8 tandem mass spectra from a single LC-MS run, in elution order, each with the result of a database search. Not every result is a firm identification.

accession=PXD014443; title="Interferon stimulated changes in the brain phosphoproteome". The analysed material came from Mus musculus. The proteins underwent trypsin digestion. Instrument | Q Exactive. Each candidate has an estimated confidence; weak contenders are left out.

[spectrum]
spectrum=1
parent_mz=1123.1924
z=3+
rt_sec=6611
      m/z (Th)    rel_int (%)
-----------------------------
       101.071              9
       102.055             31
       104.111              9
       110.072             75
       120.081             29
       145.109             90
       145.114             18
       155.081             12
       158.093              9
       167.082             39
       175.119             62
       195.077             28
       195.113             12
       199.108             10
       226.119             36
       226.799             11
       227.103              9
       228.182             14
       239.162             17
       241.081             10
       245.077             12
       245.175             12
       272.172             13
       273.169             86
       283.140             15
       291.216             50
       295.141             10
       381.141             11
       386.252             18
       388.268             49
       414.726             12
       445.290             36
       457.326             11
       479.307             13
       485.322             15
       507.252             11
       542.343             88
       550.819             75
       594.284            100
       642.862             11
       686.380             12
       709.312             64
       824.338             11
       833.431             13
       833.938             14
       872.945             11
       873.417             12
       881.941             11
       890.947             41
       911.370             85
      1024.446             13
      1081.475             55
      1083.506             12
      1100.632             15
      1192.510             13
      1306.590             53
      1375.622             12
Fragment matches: 175.119 y1 +R; 507.252 y5; 594.284 y6 +S; 709.312 y7 +D; 824.338 y8 +D; 911.370 y9 +S; 1024.446 y10 +I; 1081.475 y11 +G; 1306.590 y13 +PQ; 273.169 b1 +[+144.1021]-Q; 386.252 b2 +L; 485.322 b3 +V; 1100.632 b7; 550.819 b7++; 833.431 b12++; 890.947 b13++ +D; 158.093 y1-NH3; 1192.510 y12-NH3; 1375.622 y14-H3PO4; 642.862 b9-H2O++; 686.380 b10-H2O++; 881.941 b13-H2O++; 245.175 a1; 457.326 a3; 226.119 PQ internal; 245.077 ED internal; 283.140 PQG internal; 101.071 Q immonium; 102.055 E immonium; 120.081 F immonium; 145.109 tag ion; 833.938 b12++ 13C
Peptide call: [+144.1021]-QLVNNK[+144.1021]DTTSFEDIS[+79.9663]PQGISDDSSTGSR picked at isotope +1 (moderate, 80%); or [+144.1021]-QLVNNK[+144.1021]DTT[+79.9663]SFEDISPQGISDDSSTGSR picked at isotope +1 (very weak, 5%); or [+144.1021]-QLVNNK[+144.1021]DT[+79.9663]TSFEDISPQGISDDSSTGSR picked at isotope +1 (very weak, 5%); or [+144.1021]-QLVNNK[+144.1021]DTTS[+79.9663]FEDISPQGISDDSSTGSR picked at isotope +1 (very weak, 5%)
The peaks do not settle the modification site.

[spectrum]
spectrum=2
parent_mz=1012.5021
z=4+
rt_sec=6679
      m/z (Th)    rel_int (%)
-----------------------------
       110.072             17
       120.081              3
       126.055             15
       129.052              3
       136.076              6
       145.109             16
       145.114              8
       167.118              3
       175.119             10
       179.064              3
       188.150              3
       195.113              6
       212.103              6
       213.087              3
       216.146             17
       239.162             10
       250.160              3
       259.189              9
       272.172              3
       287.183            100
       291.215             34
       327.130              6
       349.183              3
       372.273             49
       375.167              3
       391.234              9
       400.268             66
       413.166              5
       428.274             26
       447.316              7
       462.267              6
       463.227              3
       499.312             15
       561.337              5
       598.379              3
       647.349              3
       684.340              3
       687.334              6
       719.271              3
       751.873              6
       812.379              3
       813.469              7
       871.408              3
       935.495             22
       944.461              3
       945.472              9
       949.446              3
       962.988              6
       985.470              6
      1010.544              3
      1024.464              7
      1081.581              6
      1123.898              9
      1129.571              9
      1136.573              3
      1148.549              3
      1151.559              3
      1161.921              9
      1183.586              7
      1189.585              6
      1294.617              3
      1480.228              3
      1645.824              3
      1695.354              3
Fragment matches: 291.215 y1 +K[+144.1021]; 428.274 y2 +H; 499.312 y3 +A; 250.160 y3++; 598.379 y4 +V; 813.469 y7 +GGT; 216.146 b1 +[+144.1021]-A; 287.183 b2 +A; 400.268 b3 +I; 1010.544 y9-CH4SO; 1081.581 y10-CH4SO; 188.150 a1; 259.189 a2; 372.273 a3; 167.118 PP-CO internal; 195.113 PP internal; 213.087 PD internal; 391.234 PPPV internal; 110.072 H immonium; 120.081 F immonium; 136.076 Y immonium; 145.109 tag ion
Peptide call: [+144.1021]-AAIPPPVYEEPDRPRS[+79.9663]PTGPSNSFLANM[+15.9949]GGTVAHK[+144.1021] picked at isotope +2 (weak, 40%); or [+144.1021]-AAIPPPVY[+79.9663]EEPDRPRSPTGPSNSFLANM[+15.9949]GGTVAHK[+144.1021] picked at isotope +2 (very weak, 15%); or [+144.1021]-AAIPPPVYEEPDRPRSPTGPSNS[+79.9663]FLANM[+15.9949]GGTVAHK[+144.1021] picked at isotope +2 (very weak, 10%); or [+144.1021]-AAIPPPVYEEPDRPRSPTGPS[+79.9663]NSFLANM[+15.9949]GGTVAHK[+144.1021] picked at isotope +2 (very weak, 10%); or another sequence or form (very weak, 25%)
The peaks do not settle the modification site.

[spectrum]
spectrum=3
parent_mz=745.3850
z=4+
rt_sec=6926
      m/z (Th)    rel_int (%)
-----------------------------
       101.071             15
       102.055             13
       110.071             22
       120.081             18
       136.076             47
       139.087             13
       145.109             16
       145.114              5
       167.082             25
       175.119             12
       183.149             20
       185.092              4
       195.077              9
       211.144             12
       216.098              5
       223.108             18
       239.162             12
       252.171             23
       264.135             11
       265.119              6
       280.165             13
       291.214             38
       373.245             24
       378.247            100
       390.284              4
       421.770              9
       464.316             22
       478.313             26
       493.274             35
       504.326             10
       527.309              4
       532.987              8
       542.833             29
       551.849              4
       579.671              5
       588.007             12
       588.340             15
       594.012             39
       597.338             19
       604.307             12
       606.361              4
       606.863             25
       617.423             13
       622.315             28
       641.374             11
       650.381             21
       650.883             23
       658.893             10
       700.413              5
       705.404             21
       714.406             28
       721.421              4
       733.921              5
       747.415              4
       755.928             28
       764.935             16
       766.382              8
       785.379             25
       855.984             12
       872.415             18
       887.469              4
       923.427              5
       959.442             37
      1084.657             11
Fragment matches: 291.214 y1 +K[+144.1021]; 378.247 y2 +S; 493.274 y3 +D; 622.315 y4 +E; 785.379 y5 +Y; 872.415 y6 +S; 959.442 y7 +S; 617.423 b3 +[+144.1021]-SLK[+144.1021]; 373.245 b4++ +Q; 421.770 b5++ +P; 478.313 b6++ +L; 1084.657 b7 +E; 542.833 b7++; 606.863 b8++ +Q; 650.381 b9++ +S; 714.406 b10++ +Q; 764.935 b11++ +T; 604.307 y4-H2O; 641.374 b9-H2O++; 705.404 b10-H2O++; 755.928 b11-H2O++; 855.984 b13-H3PO4++; 183.149 PL-CO internal; 211.144 PL internal; 216.098 QS internal; 101.071 Q immonium; 102.055 E immonium; 136.076 Y immonium; 145.109 tag ion; 650.883 b9++ 13C
Peptide call: [+144.1021]-SLK[+144.1021]QPLEQSQTIS[+79.9663]PLSSYEDSK[+144.1021] picked at isotope +1 (weak, 50%); or [+144.1021]-SLK[+144.1021]QPLEQS[+79.9663]QTISPLSSYEDSK[+144.1021] picked at isotope +1 (very weak, 35%); or [+144.1021]-SLK[+144.1021]QPLEQSQT[+79.9663]ISPLSSYEDSK[+144.1021] picked at isotope +1 (very weak, 10%)
The peaks do not settle the modification site.

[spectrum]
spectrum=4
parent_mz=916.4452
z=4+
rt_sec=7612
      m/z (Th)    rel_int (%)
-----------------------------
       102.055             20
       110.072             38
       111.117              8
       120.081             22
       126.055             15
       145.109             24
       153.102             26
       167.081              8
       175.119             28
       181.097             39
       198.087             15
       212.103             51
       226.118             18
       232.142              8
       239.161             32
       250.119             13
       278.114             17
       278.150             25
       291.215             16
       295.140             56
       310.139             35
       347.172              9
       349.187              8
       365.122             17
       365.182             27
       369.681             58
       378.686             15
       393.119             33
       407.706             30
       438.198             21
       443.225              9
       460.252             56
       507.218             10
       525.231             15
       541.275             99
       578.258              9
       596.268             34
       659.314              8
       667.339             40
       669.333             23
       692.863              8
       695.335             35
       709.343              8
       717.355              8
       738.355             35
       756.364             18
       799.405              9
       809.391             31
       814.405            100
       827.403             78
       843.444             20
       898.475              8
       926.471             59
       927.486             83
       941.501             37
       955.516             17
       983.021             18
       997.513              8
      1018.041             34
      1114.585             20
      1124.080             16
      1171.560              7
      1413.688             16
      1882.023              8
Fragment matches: 175.119 y1 +R; 460.252 y4 +PTS; 717.355 y6 +QE; 814.405 y7 +P; 407.706 y7++; 927.486 y8 +L; 1171.560 y10 +ED; 1413.688 y12 +LE; 843.444 y13++ +K[+144.1021]; 941.501 y15++ +PV; 232.142 b1 +[+144.1021]-S; 541.275 b4 +PPD; 669.333 b5 +Q; 756.364 b6 +S; 827.403 b7 +A; 926.471 b8 +V; 443.225 y4-NH3; 983.021 y16-H3PO4++; 738.355 b6-H2O; 809.391 b7-H2O; 799.405 a7; 898.475 a8; 212.103 PN internal; 226.118 PQ internal; 310.139 PPD internal; 393.119 PNT[+79.9663] internal; 438.198 PPDQ internal; 525.231 PPDQS internal; 596.268 PPDQSA internal; 102.055 E immonium; 145.109 tag ion
Peptide call: [+144.1021]-SPPDQSAVPNT[+79.9663]PPST[+79.9663]PVK[+144.1021]LEEDLPQEPTSR picked at isotope +1 (moderate, 75%); or [+144.1021]-SPPDQSAVPNTPPS[+79.9663]T[+79.9663]PVK[+144.1021]LEEDLPQEPTSR picked at isotope +1 (very weak, 15%); or [+144.1021]-SPPDQSAVPNT[+79.9663]PPS[+79.9663]TPVK[+144.1021]LEEDLPQEPTSR picked at isotope +1 (very weak, 5%)
The peaks do not settle the modification site.
Protein: Alpha-adducin (Add1, Q9QYC0) | Location: 600-629

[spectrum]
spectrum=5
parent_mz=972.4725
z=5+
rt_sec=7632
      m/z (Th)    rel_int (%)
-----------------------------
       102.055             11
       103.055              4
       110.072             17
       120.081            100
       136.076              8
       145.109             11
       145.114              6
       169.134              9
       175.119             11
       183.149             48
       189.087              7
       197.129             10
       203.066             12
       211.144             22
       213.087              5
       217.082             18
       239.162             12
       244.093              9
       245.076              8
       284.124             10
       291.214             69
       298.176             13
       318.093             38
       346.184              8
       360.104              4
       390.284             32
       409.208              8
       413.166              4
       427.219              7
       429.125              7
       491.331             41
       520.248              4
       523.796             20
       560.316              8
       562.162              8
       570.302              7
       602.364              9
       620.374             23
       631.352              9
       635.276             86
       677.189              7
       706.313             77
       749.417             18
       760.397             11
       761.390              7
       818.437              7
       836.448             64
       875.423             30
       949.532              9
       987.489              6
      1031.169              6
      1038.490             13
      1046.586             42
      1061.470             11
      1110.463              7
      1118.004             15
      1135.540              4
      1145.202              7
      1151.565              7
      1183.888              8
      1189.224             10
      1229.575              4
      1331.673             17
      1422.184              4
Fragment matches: 291.214 y1 +K[+144.1021]; 390.284 y2 +V; 491.331 y3 +T; 620.374 y4 +E; 749.417 y5 +E; 836.448 y6 +S; 949.532 y7 +I; 1046.586 y8 +P; 523.796 y8++; 346.184 b2 +[+144.1021]-SN; 520.248 b4 +SS; 635.276 b5 +D; 706.313 b6 +A; 1110.463 b18++; 602.364 y4-H2O; 818.437 y6-H2O; 1061.470 b18-H3PO4++; 1118.004 b19-H3PO4++; 169.134 PV-CO internal; 183.149 IP-CO internal; 189.087 SE-CO internal; 197.129 PV internal; 203.066 SD internal; 211.144 IP internal; 217.082 SE internal; 284.124 DAP internal; 298.176 PIS internal; 413.166 PGEE internal; 427.219 PISE internal; 102.055 E immonium; 120.081 F immonium; 145.109 tag ion
Peptide call: [+144.1021]-SNSSDAPGEES[+79.9663]SSETEK[+144.1021]EIPVEQK[+144.1021]EGAFSNFPISEETVK[+144.1021] picked at isotope +2 (very weak, 30%); or [+144.1021]-SNSSDAPGEESS[+79.9663]SETEK[+144.1021]EIPVEQK[+144.1021]EGAFSNFPISEETVK[+144.1021] picked at isotope +2 (very weak, 20%); or [+144.1021]-SNSSDAPGEESSS[+79.9663]ETEK[+144.1021]EIPVEQK[+144.1021]EGAFSNFPISEETVK[+144.1021] picked at isotope +2 (very weak, 20%); or [+144.1021]-SNSSDAPGEESSSET[+79.9663]EK[+144.1021]EIPVEQK[+144.1021]EGAFSNFPISEETVK[+144.1021] picked at isotope +2 (very weak, 15%)
The peaks do not settle the modification site.
Protein: Nucleolar RNA helicase 2 (Ddx21, Q9JIK5) | Location: 233-271

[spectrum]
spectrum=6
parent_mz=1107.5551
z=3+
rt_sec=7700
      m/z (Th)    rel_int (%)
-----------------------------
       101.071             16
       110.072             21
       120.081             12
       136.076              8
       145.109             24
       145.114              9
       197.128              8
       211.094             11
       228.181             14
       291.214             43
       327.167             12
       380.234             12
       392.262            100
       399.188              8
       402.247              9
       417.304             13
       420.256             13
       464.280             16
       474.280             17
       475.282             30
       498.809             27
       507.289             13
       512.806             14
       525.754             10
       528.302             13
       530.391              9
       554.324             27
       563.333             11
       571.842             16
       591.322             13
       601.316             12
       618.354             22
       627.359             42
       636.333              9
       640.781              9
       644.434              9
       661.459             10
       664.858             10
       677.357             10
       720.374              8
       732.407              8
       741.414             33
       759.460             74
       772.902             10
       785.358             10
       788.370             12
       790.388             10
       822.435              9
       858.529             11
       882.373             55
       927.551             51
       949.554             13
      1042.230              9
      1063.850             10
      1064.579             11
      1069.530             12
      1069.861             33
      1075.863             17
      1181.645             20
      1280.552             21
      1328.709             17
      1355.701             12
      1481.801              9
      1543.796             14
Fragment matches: 291.214 y1 +K[+144.1021]; 392.262 y2 +T; 507.289 y3 +D; 636.333 y4 +E; 528.302 y6++ +FK[+144.1021]; 417.304 b1 +[+144.1021]-K[+144.1021]; 530.391 b2 +L; 644.434 b4 +GG; 759.460 b5 +D; 380.234 b5++; 858.529 b6 +V; 1181.645 y8-H3PO4; 591.322 y8-H3PO4++; 1328.709 y9-H3PO4; 664.858 y9-H3PO4++; 1543.796 y11-H3PO4; 927.551 b7-H3PO4; 464.280 b7-H3PO4++; 512.806 b8-H3PO4++; 563.333 b9-H3PO4++; 627.359 b10-H3PO4++; 741.414 b12-H3PO4++; 327.167 PTQ internal; 402.247 K[+144.1021]E internal; 101.071 Q immonium; 120.081 F immonium; 145.109 tag ion
Peptide call: [+144.1021]-K[+144.1021]LGGDVS[+79.9663]PTQIDVSQFGS[+79.9663]FK[+144.1021]EDTK[+144.1021] picked at isotope +1 (very strong, 99%)
Protein: Microtubule-associated protein 1B (Map1b, P14873) | Location: 1491-1514

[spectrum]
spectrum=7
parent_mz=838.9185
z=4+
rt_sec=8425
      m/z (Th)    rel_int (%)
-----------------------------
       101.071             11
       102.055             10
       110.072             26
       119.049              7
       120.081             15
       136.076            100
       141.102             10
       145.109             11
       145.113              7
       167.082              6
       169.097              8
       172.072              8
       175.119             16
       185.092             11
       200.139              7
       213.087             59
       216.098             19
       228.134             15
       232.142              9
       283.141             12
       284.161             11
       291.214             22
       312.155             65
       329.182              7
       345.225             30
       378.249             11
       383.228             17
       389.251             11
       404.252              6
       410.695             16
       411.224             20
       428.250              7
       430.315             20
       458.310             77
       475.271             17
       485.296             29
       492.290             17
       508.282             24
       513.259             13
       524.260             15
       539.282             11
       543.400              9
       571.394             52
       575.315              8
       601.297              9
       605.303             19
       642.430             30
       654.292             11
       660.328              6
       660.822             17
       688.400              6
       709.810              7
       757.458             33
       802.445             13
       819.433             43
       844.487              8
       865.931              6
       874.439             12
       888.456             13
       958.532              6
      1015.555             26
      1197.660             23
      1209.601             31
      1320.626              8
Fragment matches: 291.214 y1 +K[+144.1021]; 378.249 y2 +S; 492.290 y3 +N; 819.433 y6 +PTE; 654.292 y10++; 232.142 b1 +[+144.1021]-S; 345.225 b2 +L; 458.310 b3 +L; 571.394 b4 +L; 642.430 b5 +A; 757.458 b6 +D; 844.487 b7 +S; 958.532 b8 +N; 1015.555 b9 +G; 888.456 y7-H3PO4; 513.259 y8-H3PO4++; 1209.601 y10-H3PO4; 605.303 y10-H3PO4++; 709.810 y11-NH3++; 874.439 y15-H3PO4++; 430.315 a3; 543.400 a4; 167.082 PS-H2O internal; 172.072 NG internal; 185.092 PS internal; 200.139 NL-CO internal; 213.087 PD internal; 216.098 TN internal; 228.134 NL internal; 312.155 PDV internal; 329.182 TNL internal; 411.224 PDVV internal; 539.282 PDVVQ internal; 101.071 Q immonium; 102.055 E immonium; 110.072 H immonium; 136.076 Y immonium; 145.109 tag ion
Peptide call: [+144.1021]-SLLLADSNGYTNLPDVVQPSHS[+79.9663]PTENSK[+144.1021] picked at isotope +1 (strong, 90%); or [+144.1021]-SLLLADSNGYTN[+0.9840]LPDVVQPSHS[+79.9663]PTENSK[+144.1021] (very weak, 5%)
The 1 Da shift has two readings: isotope or deamidation.
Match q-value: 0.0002 | Protein: Misshapen-like kinase 1 (Mink1, Q9JM52) | Location: 873-900

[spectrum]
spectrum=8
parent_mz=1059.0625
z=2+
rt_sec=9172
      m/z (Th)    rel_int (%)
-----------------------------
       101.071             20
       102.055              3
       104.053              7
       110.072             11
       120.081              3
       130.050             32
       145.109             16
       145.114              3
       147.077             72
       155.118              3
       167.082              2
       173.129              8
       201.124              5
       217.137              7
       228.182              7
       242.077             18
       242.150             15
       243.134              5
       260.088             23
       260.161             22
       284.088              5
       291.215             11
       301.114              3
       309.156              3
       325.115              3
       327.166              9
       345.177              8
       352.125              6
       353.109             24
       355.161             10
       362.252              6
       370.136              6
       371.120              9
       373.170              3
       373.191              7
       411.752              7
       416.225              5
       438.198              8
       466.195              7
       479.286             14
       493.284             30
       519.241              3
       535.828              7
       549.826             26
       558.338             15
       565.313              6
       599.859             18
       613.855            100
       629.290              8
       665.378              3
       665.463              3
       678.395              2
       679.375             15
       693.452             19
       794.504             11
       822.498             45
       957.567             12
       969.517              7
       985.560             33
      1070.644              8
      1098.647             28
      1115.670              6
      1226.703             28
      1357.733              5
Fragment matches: 147.077 y1 +Q; 260.161 y2 +L; 519.241 y5 +N[+0.9840]GS; 693.452 b3 +[+144.1021]-LYK[+144.1021]; 822.498 b4 +E; 985.560 b5 +Y; 1098.647 b6 +L; 1226.703 b7 +Q; 613.855 b7++; 1357.733 b8 +M; 679.375 b8++; 130.050 y1-NH3; 242.150 y2-H2O; 243.134 y2-NH3; 629.290 y6-H2O; 665.463 a3; 794.504 a4; 957.567 a5; 1070.644 a6; 173.129 SL-CO internal; 201.124 SL internal; 242.077 N[+0.9840]GS-H2O internal; 260.088 N[+0.9840]GS internal; 301.114 QN[+0.9840]G internal; 373.170 N[+0.9840]GSL internal; 373.191 LQM internal; 565.313 YK[+144.1021]E internal; 678.395 K[+144.1021]EYL internal; 101.071 Q immonium; 102.055 E immonium; 104.053 M immonium; 145.109 tag ion
Peptide call: [+144.1021]-LYK[+144.1021]EYLQMLQN[+0.9840]GSLQ (strong, 85%); or another sequence or form (very weak, 15%)
Protein: Cysteine--tRNA ligase, cytoplasmic (Cars1, Q9ER72) | Location: 817-831